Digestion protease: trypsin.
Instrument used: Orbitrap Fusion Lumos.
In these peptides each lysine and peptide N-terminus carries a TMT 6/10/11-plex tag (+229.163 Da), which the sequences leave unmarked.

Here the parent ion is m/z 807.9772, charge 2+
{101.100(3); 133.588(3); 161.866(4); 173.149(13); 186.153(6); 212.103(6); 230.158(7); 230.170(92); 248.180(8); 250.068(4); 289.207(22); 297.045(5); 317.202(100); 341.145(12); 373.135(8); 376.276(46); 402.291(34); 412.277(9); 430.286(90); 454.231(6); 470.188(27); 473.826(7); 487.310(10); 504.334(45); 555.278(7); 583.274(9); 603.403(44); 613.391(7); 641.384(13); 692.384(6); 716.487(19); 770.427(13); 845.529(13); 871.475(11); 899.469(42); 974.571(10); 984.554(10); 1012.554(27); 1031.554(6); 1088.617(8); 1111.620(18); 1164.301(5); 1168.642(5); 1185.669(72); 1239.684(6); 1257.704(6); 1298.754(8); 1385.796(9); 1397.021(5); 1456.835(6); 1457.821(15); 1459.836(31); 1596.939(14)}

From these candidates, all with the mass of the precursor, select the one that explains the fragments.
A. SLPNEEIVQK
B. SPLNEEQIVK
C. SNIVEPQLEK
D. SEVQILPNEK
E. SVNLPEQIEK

A, peptide SLPNEEIVQK. Match counts for b and y ions: 17 for A, 11 for B, 4 for C, 4 for D and 4 for E.

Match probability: 99%
Peak assignments:
  376.276 y1
  504.334 y2
  603.403 y3
  716.487 y4
  845.529 y5
  974.571 y6
  1088.617 y7
  1185.669 y8
  1298.754 y9
  317.202 b1
  430.286 b2
  641.384 b4
  770.427 b5
  899.469 b6
  1012.554 b7
  1111.620 b8
  1239.684 b9
  487.310 y2-NH3
  1168.642 y8-NH3
  412.277 b2-H2O
  289.207 a1
  402.291 a2
  613.391 a4
  871.475 a6
  984.554 a7
  212.103 int(PN)
  341.145 int(PNE)
  373.135 int(NEE)
  454.231 int(LPNE)
  470.188 int(PNEE)
  583.274 int(PNEEI)
  230.170 tag ion